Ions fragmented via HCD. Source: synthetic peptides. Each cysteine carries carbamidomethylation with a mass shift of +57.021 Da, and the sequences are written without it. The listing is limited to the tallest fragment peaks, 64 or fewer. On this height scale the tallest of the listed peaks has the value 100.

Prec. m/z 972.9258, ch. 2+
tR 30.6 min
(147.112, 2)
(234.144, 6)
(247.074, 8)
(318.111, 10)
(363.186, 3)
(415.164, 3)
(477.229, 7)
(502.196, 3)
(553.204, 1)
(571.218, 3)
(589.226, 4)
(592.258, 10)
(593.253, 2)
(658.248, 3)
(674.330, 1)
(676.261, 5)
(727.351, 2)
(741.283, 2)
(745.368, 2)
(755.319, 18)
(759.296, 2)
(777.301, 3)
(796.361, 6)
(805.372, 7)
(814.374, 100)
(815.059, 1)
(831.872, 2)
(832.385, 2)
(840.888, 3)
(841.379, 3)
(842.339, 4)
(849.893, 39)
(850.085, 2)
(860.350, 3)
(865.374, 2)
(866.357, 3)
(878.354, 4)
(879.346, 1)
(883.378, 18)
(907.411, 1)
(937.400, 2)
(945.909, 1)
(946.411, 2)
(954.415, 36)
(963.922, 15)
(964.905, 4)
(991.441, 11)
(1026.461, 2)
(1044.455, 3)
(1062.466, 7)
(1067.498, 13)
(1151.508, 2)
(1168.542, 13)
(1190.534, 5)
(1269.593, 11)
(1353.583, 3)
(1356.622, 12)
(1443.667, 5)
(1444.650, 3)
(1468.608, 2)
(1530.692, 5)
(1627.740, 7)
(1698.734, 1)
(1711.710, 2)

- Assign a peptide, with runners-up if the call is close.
  1. MDAPSSSTTLAQYDNESK: very high, 99%

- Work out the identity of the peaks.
  y1: 147.112
y2: 234.144
b2: 247.074
b3: 318.111
y3: 363.186
b4: 415.164
y4: 477.229
b5: 502.196
b6-18: 571.218
b6: 589.226
y5: 592.258
b7-18: 658.248
b7: 676.261
y6: 755.319
b8-18: 759.296
b8: 777.301
y15-18(2+): 805.372
y15(2+): 814.374
y16-18(2+): 840.888
y16-17(2+): 841.379
y16(2+): 849.893
b9-18: 860.350
y7-18: 865.374
y7-17: 866.357
b9: 878.354
y7: 883.378
y17(2+): 907.411
y8: 954.415
precursor-18(2+): 963.922
b10: 991.441
b11-18: 1044.455
b11: 1062.466
y9: 1067.498
y10: 1168.542
b12: 1190.534
y11: 1269.593
y12: 1356.622
y13: 1443.667
y14: 1530.692
y15: 1627.740
b16: 1711.710

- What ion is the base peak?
  The peak at m/z 814.374 is assigned to y15(2+), which represents the last 15 residues (PSSSTTLAQYDNESK), charge 2+.

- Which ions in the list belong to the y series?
  y1, y2, y3, y4, y5, y6, y7, y8, y9, y10, y11, y12, y13, y14, y15, y16 and y17.

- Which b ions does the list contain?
  b2, b3, b4, b5, b6, b7, b8, b9, b10, b11, b12 and b16.